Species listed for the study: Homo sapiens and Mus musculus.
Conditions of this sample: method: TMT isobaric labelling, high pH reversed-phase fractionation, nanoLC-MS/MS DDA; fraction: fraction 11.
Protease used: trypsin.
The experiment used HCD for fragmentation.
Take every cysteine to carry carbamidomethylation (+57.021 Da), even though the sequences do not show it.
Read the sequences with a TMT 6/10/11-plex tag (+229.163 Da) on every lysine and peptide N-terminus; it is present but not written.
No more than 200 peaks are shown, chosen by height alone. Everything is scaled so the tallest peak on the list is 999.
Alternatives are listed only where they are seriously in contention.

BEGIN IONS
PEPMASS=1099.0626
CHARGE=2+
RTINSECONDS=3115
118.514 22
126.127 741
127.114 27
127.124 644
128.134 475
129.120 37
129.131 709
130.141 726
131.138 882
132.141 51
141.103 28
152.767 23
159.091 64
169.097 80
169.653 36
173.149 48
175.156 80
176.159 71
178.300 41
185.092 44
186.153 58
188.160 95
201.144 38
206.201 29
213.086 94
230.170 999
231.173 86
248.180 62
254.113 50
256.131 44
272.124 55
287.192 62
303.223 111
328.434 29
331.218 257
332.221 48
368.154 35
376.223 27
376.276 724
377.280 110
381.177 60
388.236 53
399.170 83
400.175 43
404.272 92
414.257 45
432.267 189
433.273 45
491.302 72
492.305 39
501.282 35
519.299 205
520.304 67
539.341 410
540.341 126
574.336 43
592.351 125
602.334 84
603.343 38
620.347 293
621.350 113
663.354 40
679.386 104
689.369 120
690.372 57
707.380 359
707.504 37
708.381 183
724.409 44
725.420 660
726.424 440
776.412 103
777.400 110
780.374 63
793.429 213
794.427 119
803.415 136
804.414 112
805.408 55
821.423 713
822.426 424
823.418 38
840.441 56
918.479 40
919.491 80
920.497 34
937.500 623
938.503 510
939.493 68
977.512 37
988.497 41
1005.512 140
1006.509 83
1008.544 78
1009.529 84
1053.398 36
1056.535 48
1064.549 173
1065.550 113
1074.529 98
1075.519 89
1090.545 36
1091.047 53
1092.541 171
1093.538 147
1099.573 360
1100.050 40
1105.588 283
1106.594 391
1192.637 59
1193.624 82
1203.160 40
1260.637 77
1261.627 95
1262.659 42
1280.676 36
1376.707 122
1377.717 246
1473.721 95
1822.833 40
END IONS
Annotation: [(376.28, "y1"), (539.34, "y2"), (725.42, "y3"), (840.44, "y4"), (937.50, "y5"), (1008.54, "y6"), (1105.59, "y7"), (1376.71, "y10"), (331.22, "b1"), (432.27, "b2"), (519.30, "b3"), (620.35, "b4"), (707.38, "b5"), (821.42, "b6"), (918.48, "b7"), (1005.51, "b8"), (1092.54, "b9"), (1260.64, "b11"), (823.42, "y4-NH3"), (919.49, "y5-H2O"), (1473.72, "y11-NH3"), (414.26, "b2-H2O"), (602.33, "b4-H2O"), (689.37, "b5-H2O"), (803.42, "b6-H2O"), (1074.53, "b9-H2O"), (1075.52, "b9-NH3"), (303.22, "a1"), (404.27, "a2"), (491.30, "a3"), (592.35, "a4"), (679.39, "a5"), (793.43, "a6"), (977.51, "a8"), (1064.55, "a9"), (1090.55, "precursor-NH3^2+"), (141.10, "internal PA-CO"), (169.10, "internal PA"), (185.09, "internal PS"), (213.09, "internal PD"), (254.11, "internal PSS-H2O"), (256.13, "internal SPA"), (272.12, "internal PSS"), (381.18, "internal PAPD"), (399.17, "internal PDW"), (159.09, "W immonium"), (230.17, "tag ion"), (126.13, "reporter"), (127.12, "reporter"), (128.13, "reporter"), (129.13, "reporter"), (130.14, "reporter"), (131.14, "reporter"), (132.14, "reporter isotope"), (231.17, "tag ion isotope"), (332.22, "b1 isotope"), (377.28, "y1 isotope"), (400.18, "internal PDW isotope"), (433.27, "b2 isotope"), (492.31, "a3 isotope"), (520.30, "b3 isotope"), (540.34, "y2 isotope"), (603.34, "b4-H2O isotope"), (621.35, "b4 isotope"), (690.37, "b5-H2O isotope"), (708.38, "b5 isotope"), (726.42, "y3 isotope"), (794.43, "a6 isotope"), (804.41, "b6-H2O isotope"), (822.43, "b6 isotope"), (920.50, "y5-H2O isotope"), (938.50, "y5 isotope"), (1006.51, "b8 isotope"), (1065.55, "a9 isotope"), (1091.05, "precursor-NH3^2+ isotope"), (1093.54, "b9 isotope")]
Sequence: TTSTSNPSSPAPDWYK (very high)
Chemical formula: C92[13C]8H151N21[15N]2O32
Monoisotopic mass: 2196.1105 Da
Precursor mass error: +0.1 ppm
Matched intensity: 84%
Cleavages seen: 15 of 15
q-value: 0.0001
Source protein: Transcriptional regulator ATRX (Atrx, Q61687)
Location: 1971-1986
Protein's organism: Mus musculus